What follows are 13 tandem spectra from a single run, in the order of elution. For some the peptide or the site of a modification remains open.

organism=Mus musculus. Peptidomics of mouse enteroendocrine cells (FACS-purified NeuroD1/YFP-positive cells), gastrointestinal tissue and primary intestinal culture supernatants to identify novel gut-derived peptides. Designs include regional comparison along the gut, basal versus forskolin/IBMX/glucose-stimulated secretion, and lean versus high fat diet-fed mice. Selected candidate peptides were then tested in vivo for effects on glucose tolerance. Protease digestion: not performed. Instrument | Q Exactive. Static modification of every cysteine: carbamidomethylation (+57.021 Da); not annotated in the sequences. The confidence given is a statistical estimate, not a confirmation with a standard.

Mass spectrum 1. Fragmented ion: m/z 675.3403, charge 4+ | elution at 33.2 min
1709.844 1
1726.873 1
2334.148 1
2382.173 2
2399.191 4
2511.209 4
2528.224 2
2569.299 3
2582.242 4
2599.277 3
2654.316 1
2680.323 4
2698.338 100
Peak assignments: 2399.191: y21, 2528.224: y22 +E, 2599.277: y23 +A, 1726.873: b16, 2382.173: y21-NH3, 2511.209: y22-NH3, 2582.242: y23-NH3, 1709.844: b16-NH3, 2334.148: b21-NH3, 2698.338: parent
Proposed peptide: VAEGLATRREGMRANNPEQNRLSE (60%); else anything else (40%)

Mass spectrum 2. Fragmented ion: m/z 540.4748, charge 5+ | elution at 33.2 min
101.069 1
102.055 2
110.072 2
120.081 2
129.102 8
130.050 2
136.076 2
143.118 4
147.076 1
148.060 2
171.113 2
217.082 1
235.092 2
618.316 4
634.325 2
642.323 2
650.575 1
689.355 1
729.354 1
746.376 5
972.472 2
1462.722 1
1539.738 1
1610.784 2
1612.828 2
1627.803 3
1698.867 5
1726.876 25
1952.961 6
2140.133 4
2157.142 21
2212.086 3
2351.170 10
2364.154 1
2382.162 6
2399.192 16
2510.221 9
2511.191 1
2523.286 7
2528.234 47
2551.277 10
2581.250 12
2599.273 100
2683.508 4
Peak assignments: 148.060: y1 +E, 235.092: y2 +S, 618.316: y5 +NRL, 746.376: y6 +Q, 972.472: y8 +PE, 2399.192: y21, 2528.234: y22 +E, 2599.273: y23 +A, 171.113: b2 +VA, 1612.828: b15, 1726.876: b16 +N, 1952.961: b18 +PE, 2351.170: b21 +QNR, 2551.277: b23 +LS, 130.050: y1-H2O, 217.082: y2-H2O, 729.354: y6-NH3, 2382.162: y21-NH3, 2510.221: y22-H2O, 2511.191: y22-NH3, 2581.250: y23-H2O, 143.118: a2, 2523.286: a23, 101.069: Imm-Q, 102.055: Imm-E
Proposed peptide: VAEGLATRREGMRANNPEQNRLSE (90%)

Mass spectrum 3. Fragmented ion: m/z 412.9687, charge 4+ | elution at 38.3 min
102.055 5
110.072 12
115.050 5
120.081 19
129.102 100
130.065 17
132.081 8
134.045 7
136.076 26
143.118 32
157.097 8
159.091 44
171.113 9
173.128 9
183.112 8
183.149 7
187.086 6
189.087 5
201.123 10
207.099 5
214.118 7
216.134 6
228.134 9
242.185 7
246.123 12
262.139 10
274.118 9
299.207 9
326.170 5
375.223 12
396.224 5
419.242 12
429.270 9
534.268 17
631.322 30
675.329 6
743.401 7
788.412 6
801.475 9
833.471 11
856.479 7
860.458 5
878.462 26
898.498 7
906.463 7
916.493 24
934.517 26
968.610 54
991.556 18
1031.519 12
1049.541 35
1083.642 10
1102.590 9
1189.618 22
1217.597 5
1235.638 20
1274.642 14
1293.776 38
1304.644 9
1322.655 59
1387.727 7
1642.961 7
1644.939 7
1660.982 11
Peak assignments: 134.045: y1 +D, 262.139: y2 +K, 375.223: y3 +L, 833.471: y7, 934.517: y8 +T, 1049.541: y9 +D, 1322.655: y11 +SW, 157.097: b2 +VG, 214.118: b3 +G, 1031.519: b10, 1274.642: b12 +KD, 1387.727: b13 +L, 1304.644: y11-H2O, 396.224: b5-H2O, 129.102: a2, 115.050: internal GG, 143.118: internal GL-CO, 171.113: internal GL, 173.128: internal LS-CO, 183.112: internal LS-H2O, 189.087: internal TS, 201.123: internal LS, 216.134: internal SK, 228.134: internal GGL, 242.185: internal LK, 246.123: internal SW-CO, 274.118: internal SW, 159.091: Imm-W
Proposed peptide: VGGLSWDTSKKDLKD (99%)

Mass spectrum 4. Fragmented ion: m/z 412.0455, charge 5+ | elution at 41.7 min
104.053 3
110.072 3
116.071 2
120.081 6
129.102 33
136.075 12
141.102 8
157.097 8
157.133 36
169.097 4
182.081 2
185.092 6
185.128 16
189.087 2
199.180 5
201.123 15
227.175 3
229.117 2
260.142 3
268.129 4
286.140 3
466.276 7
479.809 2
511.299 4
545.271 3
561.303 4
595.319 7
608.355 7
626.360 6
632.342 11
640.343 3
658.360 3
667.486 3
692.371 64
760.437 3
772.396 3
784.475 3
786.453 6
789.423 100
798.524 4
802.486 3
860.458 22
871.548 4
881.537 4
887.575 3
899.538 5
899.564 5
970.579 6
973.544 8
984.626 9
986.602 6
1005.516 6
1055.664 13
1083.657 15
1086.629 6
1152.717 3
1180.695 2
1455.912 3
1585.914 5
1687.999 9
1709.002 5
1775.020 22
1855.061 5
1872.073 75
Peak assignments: 182.081: y1 +Y, 466.276: y3 +RK, 595.319: y4 +E, 692.371: y5 +P, 789.423: y6 +P, 860.458: y7 +A, 973.544: y8 +I, 1086.629: y9 +I, 1455.912: y12 +KIK, 1687.999: y14 +TM, 1775.020: y15 +S, 1872.073: y16 +P, 185.128: b2 +LA, 970.579: b9, 1083.657: b10 +I, 772.396: y6-NH3, 1855.061: y16-NH3, 157.133: a2, 1055.664: a10, 141.102: internal AP-CO, 157.097: internal PS-CO, 169.097: internal AP, 185.092: internal PS, 189.087: internal ST, 199.180: internal II-CO, 227.175: internal II, 260.142: internal MK, 268.129: internal PST-H2O, 286.140: internal PST, 511.299: internal PERK, 545.271: internal PSTMK, 608.355: internal PPERK, 658.360: internal PSTMKI, 104.053: Imm-M, 136.075: Imm-Y
Proposed peptide: LAPSTMKIKIIAPPERKY (99%)

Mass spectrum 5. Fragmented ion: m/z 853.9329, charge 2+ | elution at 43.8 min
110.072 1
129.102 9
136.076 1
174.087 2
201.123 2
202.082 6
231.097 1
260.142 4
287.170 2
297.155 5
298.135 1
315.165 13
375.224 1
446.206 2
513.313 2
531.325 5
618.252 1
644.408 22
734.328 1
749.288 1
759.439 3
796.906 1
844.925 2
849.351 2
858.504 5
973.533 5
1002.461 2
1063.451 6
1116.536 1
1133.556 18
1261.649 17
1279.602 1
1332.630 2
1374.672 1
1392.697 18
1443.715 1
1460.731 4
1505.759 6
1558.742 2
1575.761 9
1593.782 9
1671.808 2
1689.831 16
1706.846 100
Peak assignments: 375.224: y3 +KDL, 531.325: y4 +R, 644.408: y5 +I, 759.439: y6 +D, 858.504: y7 +V, 973.533: y8 +D, 1133.556: y9 +C, 1261.649: y10 +K, 1392.697: y11 +M, 1505.759: y12 +I, 796.906: y13(2+) +S, 202.082: b2 +NS, 315.165: b3 +I, 446.206: b4 +M, 734.328: b6 +KC, 849.351: b7 +D, 1063.451: b9 +VD, 1332.630: b11 +IR, 1460.731: b12 +K, 1575.761: b13 +D, 513.313: y4-H2O, 1116.536: y9-NH3, 1374.672: y11-H2O, 297.155: b3-H2O, 298.135: b3-NH3, 1443.715: b12-NH3, 1558.742: b13-NH3, 174.087: a2, 287.170: a3, 844.925: parent-H2O(2+), 1706.846: parent, 201.123: internal SI, 260.142: internal MK
Proposed peptide: NSIMKCDVDIRKDL (99%)

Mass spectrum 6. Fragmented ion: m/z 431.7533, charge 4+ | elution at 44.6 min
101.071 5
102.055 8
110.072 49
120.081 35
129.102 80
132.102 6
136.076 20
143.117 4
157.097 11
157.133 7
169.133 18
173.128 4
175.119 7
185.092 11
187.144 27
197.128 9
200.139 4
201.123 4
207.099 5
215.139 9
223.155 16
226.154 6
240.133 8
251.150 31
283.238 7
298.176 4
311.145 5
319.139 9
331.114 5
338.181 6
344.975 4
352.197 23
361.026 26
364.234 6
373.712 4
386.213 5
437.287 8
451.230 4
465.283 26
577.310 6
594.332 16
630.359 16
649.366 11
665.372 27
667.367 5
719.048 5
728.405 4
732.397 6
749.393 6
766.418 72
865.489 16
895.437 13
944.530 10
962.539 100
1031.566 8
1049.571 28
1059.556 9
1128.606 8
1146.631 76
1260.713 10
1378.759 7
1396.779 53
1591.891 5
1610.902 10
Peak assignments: 175.119: y1 +R, 338.181: y2 +Y, 594.332: y4 +QK, 665.372: y5 +A, 766.418: y6 +T, 865.489: y7 +V, 962.539: y8 +P, 1049.571: y9 +S, 1146.631: y10 +P, 630.359: y11(2+) +L, 1396.779: y12 +H, 1610.902: y14 +TI, 215.139: b2 +IT, 465.283: b4 +IH, 577.310: y4-NH3, 749.393: y6-NH3, 944.530: y8-H2O, 1031.566: y9-H2O, 1128.606: y10-H2O, 1378.759: y12-H2O, 197.128: b2-H2O, 187.144: a2, 437.287: a4, 157.097: internal PS-CO, 173.128: internal VT-CO, 185.092: internal PS, 201.123: internal VT, 223.155: internal IH-CO, 251.150: internal IH, 298.176: internal LPS, 352.197: internal TIH, 364.234: internal IHL, 101.071: Imm-Q, 110.072: Imm-H, 136.076: Imm-Y
Proposed peptide: ITIHLPSPVTAQKYR (99%)

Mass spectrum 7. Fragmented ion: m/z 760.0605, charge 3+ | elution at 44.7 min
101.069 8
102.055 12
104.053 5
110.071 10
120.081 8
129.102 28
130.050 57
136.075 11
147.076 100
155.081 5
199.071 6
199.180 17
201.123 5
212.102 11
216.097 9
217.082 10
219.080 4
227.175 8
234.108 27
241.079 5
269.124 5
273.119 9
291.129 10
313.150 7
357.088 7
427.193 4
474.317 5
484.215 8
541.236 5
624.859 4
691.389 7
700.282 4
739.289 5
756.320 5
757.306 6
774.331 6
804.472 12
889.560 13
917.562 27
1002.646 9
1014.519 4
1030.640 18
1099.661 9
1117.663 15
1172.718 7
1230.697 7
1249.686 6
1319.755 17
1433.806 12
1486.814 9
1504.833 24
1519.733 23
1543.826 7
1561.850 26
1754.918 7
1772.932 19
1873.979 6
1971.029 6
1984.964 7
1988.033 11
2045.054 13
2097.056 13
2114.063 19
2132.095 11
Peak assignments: 147.076: y1 +Q, 234.108: y2 +S, 291.129: y3 +G, 774.331: y8, 227.175: b2 +IL, 804.472: b8, 917.562: b9 +I, 1030.640: b10 +L, 1117.663: b11 +S, 624.859: b12(2+) +M, 1319.755: b13 +A, 1504.833: b15 +NA, 1561.850: b16 +G, 1772.932: b18 +PN, 1873.979: b19 +T, 1988.033: b20 +N, 2045.054: b21 +G, 2132.095: b22 +S, 130.050: y1-NH3, 216.097: y2-H2O, 217.082: y2-NH3, 273.119: y3-H2O, 700.282: y7-NH3, 756.320: y8-H2O, 757.306: y8-NH3, 474.317: b4-H2O, 1099.661: b11-H2O, 1230.697: b12-H2O, 1486.814: b15-H2O, 1543.826: b16-H2O, 1754.918: b18-H2O, 1014.519: b21-NH3(2+), 2114.063: b22-H2O, 199.180: a2, 889.560: a9, 1002.646: a10, 155.081: internal GP, 201.123: internal LS, 212.102: internal PN, 219.080: internal SM, 269.124: internal GPN, 313.150: internal PNT, 427.193: internal PNTN, 484.215: internal PNTNG, 104.053: Imm-M, 110.071: Imm-H
Proposed peptide: ILKHTGPGILSMANAGPNTNGSQ (99%)

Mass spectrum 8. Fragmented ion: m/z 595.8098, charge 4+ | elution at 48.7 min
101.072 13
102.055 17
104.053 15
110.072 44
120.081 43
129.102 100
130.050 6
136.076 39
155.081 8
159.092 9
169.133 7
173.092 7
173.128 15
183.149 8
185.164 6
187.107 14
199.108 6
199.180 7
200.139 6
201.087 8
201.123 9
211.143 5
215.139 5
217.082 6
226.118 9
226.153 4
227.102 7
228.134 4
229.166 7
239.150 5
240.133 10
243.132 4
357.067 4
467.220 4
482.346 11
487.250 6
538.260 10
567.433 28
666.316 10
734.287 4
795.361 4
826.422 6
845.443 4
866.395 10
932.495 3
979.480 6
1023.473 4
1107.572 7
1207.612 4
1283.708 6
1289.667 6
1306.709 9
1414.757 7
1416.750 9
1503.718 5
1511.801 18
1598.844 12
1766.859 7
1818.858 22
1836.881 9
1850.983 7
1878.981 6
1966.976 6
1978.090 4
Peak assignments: 467.220: y3 +ERY, 538.260: y4 +A, 666.316: y5 +Q, 795.361: y6 +E, 866.395: y7 +A, 979.480: y8 +L, 1107.572: y9 +K, 1306.709: y11 +KA, 1289.667: y11-NH3, 1416.750: y12-H2O, 101.072: Imm-Q, 102.055: Imm-E, 104.053: Imm-M, 136.076: Imm-Y
Proposed peptide: (+42.01)-TMDKSELVQKAKLAEQAERY (90%)

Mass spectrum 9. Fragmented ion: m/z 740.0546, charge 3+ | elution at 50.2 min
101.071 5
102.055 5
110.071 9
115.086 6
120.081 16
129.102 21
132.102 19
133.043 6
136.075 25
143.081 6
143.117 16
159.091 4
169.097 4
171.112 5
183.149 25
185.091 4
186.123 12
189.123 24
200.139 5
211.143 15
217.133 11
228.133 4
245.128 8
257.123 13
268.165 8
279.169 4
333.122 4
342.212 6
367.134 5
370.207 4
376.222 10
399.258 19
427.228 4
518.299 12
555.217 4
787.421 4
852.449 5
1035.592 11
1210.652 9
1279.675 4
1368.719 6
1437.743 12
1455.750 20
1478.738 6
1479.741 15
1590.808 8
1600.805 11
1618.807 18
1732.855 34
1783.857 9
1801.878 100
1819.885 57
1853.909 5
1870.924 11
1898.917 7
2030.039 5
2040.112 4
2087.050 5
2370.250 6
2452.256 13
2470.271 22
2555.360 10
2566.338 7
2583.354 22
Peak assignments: 132.102: y1 +L, 189.123: y2 +G, 399.258: y4 +PI, 143.081: b2 +AA, 257.123: b3 +N, 370.207: b4 +I, 1210.652: b11, 1368.719: b13 +SA, 1455.750: b14 +S, 1618.807: b15 +Y, 1732.855: b16 +N, 1819.885: b17 +S, 2030.039: b19 +PI, 2087.050: b20 +G, 171.112: y2-H2O, 1279.675: b12-H2O, 1437.743: b14-H2O, 1600.805: b15-H2O, 1801.878: b17-H2O, 1898.917: b18-H2O, 115.086: a2, 342.212: a4, 1590.808: a15, 183.149: internal PI-CO, 185.091: internal SP, 200.139: internal NI-CO, 211.143: internal PI, 228.133: internal NI, 268.165: internal PIG, 101.071: Imm-Q, 136.075: Imm-Y
Proposed peptide: AANIDDKRQVVSASYNSPIGL (99%)

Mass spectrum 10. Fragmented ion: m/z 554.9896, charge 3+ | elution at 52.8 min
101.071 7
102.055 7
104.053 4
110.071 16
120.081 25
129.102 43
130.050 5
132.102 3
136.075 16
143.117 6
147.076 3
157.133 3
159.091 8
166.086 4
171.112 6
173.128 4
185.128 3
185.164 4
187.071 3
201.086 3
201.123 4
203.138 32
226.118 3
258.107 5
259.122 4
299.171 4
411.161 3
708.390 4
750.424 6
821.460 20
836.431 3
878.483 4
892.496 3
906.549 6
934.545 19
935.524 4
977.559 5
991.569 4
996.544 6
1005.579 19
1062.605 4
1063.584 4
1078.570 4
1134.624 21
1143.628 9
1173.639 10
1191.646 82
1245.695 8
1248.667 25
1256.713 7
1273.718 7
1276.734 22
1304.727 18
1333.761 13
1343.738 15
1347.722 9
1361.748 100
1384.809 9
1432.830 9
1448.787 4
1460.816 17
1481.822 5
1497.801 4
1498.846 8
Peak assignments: 203.138: y2 +IA, 171.112: b2 +IG, 299.171: b3 +Q, 750.424: b7, 821.460: b8 +A, 934.545: b9 +L, 1005.579: b10 +A, 1134.624: b11 +E, 1191.646: b12 +G, 1304.727: b13 +L, 1361.748: b14 +G, 1460.816: b15 +V, 185.128: y2-H2O, 1173.639: b12-H2O, 1343.738: b14-H2O, 143.117: a2, 906.549: a9, 1276.734: a13, 1333.761: a14, 1432.830: a15, 187.071: internal EG, 201.086: internal AE, 258.107: internal AEG, 101.071: Imm-Q, 102.055: Imm-E, 110.071: Imm-H
Proposed peptide: IGQKVSHALAEGLGVIA (99%)

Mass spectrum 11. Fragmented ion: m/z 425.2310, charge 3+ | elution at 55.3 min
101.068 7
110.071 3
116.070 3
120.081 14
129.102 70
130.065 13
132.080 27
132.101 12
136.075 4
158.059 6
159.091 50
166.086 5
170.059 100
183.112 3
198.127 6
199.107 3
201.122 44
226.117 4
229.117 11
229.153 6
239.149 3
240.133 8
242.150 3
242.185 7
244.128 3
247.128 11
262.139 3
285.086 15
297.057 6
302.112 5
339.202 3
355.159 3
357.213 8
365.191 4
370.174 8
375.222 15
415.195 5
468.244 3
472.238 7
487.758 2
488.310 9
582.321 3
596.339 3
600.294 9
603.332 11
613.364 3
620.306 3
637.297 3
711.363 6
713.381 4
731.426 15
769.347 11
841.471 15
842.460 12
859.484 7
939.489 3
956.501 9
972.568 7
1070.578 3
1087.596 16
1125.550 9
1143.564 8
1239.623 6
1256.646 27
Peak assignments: 132.101: y1 +L, 247.128: y2 +D, 375.222: y3 +K, 488.310: y4 +L, 603.332: y5 +D, 731.426: y6 +K, 859.484: y7 +Q, 972.568: y8 +I, 1087.596: y9 +D, 302.112: b2 +WD, 415.195: b3 +I, 229.117: y2-H2O, 357.213: y3-H2O, 841.471: y7-H2O, 842.460: y7-NH3, 769.347: b6-NH3, 1125.550: b9-NH3, 472.238: internal DLKD, 159.091: Imm-W
Proposed peptide: WDIQKDLKDL (99%)

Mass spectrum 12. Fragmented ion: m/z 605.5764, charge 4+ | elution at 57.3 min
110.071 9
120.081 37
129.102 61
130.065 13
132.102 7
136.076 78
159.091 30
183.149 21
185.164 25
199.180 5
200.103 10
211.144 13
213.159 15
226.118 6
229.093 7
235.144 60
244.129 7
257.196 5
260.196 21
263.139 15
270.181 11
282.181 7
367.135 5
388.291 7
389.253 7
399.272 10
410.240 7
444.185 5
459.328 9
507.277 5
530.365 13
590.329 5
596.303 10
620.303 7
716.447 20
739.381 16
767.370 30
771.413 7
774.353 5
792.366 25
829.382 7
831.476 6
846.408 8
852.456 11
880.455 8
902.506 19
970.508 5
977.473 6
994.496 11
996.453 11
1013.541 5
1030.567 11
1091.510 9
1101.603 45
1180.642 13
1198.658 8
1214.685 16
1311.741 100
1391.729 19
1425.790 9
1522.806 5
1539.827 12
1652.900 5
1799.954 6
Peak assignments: 132.102: y1 +L, 260.196: y2 +K, 388.291: y3 +K, 459.328: y4 +A, 530.365: y5 +A, 716.447: y6 +W, 831.476: y7 +D, 902.506: y8 +A, 1030.567: y9 +Q, 1101.603: y10 +A, 1214.685: y11 +L, 1311.741: y12 +P, 1425.790: y13 +N, 1539.827: y14 +N, 1652.900: y15 +I, 263.139: b2 +YV, 620.303: b5 +DKN, 767.370: b6 +F, 880.455: b7 +I, 994.496: b8 +N, 1013.541: y9-NH3, 507.277: y9-NH3(2+), 1522.806: y14-NH3, 977.473: b8-NH3, 1091.510: b9-NH3, 235.144: a2, 739.381: a6, 852.456: a7, 183.149: internal PL-CO, 200.103: internal AQ, 211.144: internal PL, 229.093: internal NN, 244.129: internal DK, 257.196: internal KK, 282.181: internal PLA, 399.272: internal AAKK, 410.240: internal PLAQ, 444.185: internal ADWA, 596.303: internal PLAQAD, 120.081: Imm-F, 136.076: Imm-Y, 159.091: Imm-W
Proposed peptide: YVDKNFINNPLAQADWAAKKL (99%)

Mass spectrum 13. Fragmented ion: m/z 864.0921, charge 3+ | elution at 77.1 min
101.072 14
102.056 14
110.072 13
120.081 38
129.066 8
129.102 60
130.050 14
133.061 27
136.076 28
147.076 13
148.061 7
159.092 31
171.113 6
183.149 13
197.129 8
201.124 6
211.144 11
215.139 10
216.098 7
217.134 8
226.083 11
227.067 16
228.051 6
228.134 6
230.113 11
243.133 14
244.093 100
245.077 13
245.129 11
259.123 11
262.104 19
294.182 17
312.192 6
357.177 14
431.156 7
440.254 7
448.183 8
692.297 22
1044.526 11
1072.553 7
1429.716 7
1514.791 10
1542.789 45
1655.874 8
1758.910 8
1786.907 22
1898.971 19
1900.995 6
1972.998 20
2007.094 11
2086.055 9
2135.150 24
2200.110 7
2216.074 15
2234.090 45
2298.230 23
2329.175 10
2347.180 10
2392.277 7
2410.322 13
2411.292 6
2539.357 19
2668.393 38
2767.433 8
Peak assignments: 148.061: y1 +E, 262.104: y2 +N, 448.183: y3 +W, 2234.090: y19, 2347.180: y20 +L, 244.093: b2 +DQ, 357.177: b3 +L, 1898.971: b17, 2329.175: b20 +PFW, 130.050: y1-H2O, 245.077: y2-NH3, 431.156: y3-NH3, 2216.074: y19-H2O, 226.083: b2-H2O, 227.067: b2-NH3, 216.098: a2, 183.149: internal LP-CO, 197.129: internal TI-H2O, 201.124: internal SL, 211.144: internal LP, 215.139: internal TI, 217.134: internal PF-CO, 245.129: internal PF, 101.072: Imm-Q, 102.056: Imm-E, 120.081: Imm-F, 159.092: Imm-W
Proposed peptide: DQLPSCESLKDTIARALPFWNE (90%)